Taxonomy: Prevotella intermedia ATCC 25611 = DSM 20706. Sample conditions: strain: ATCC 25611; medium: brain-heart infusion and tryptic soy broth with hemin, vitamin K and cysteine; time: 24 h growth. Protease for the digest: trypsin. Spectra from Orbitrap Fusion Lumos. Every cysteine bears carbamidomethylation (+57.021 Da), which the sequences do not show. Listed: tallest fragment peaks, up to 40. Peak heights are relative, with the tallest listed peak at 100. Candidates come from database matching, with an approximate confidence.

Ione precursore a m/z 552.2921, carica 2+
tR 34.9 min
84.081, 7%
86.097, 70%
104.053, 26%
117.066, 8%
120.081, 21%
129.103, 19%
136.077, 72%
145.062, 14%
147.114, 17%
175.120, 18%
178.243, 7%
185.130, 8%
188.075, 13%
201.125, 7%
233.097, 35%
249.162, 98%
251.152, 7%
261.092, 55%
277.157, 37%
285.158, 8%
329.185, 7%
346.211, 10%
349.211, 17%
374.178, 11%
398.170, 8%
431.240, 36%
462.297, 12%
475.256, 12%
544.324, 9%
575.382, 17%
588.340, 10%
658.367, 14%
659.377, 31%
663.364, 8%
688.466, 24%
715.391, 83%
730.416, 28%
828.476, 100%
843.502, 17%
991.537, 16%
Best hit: MELAALEQAK
Certainty: 0.99
Runners-up: nothing close
Modifications: none
Calculated monoisotopic mass: 1102.5692 Da
Matched intensity: 36%
Neutral mass: 1102.570 Da
Order not fixed by the main ion series: M1-E2, Q8-A9
Fragment annotation:
147.114  y1
346.211  y3
475.256  y4
588.340  y5
659.377  y6
730.416  y7
843.502  y8
261.092  b2
374.178  b3
129.103  y1-H2O
201.125  y2-NH3
329.185  y3-NH3
233.097  a2
84.081  imm K-NH3
86.097  imm L/I
104.053  imm M
Probably mixed in: LYLGNLGAQR, charge 2, m/z 552.81; its peaks: y1 175.120, b2 277.157, y4 431.240, y5 544.324, y6 658.367, y7 715.391, y8 828.476, y9 991.537